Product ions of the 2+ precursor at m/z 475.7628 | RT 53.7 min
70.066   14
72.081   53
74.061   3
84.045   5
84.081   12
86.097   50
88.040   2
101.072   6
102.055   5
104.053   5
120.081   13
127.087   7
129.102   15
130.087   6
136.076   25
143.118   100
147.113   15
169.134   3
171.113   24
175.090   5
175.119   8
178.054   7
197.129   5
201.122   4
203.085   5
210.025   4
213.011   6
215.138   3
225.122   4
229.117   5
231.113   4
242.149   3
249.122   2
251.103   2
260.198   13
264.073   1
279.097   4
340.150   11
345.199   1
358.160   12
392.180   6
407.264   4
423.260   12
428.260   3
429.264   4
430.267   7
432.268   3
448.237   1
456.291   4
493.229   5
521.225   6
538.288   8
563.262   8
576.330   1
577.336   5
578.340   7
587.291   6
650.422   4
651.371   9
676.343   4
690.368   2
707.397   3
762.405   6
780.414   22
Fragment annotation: 147.113 -> y1, 260.198 -> y2, 423.260 -> y3, 538.288 -> y4, 651.371 -> y5, 780.414 -> y6, 171.113 -> b2, 129.102 -> y1-H2O, 130.087 -> y1-NH3, 762.405 -> y6-H2O, 143.118 -> a2, 201.122 -> int VE-CO, 229.117 -> int VE, 251.103 -> int DY-CO, 279.097 -> int DY, 340.150 -> int ELD-H2O, 358.160 -> int ELD, 392.180 -> int LDY, 521.225 -> int ELDY, 72.081 -> imm. V, 84.045 -> imm. E-H2O, 84.081 -> imm. K-NH3, 86.097 -> imm. L/I, 88.040 -> imm. D, 102.055 -> imm. E, 136.076 -> imm. Y
ID: AVELDYLK 0.99
Matched intensity: 71%
Source protein: Phosphatase PP2A regulatory subunit A/Splicing factor 3B subunit 1-like HEAT repeat domain-containing protein (DPMN_058194, A0A9D4C1Q3)
Precursor neutral mass: 949.511 Da
Residues whose order the peaks leave open: A1-V2

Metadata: Source organism: Dreissena polymorpha. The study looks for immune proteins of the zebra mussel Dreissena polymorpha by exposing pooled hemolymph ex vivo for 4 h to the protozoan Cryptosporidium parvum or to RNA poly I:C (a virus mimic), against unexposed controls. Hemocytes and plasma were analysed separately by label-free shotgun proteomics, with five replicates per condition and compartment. Enzyme used for proteolysis: trypsin. The instrument was Q Exactive HF.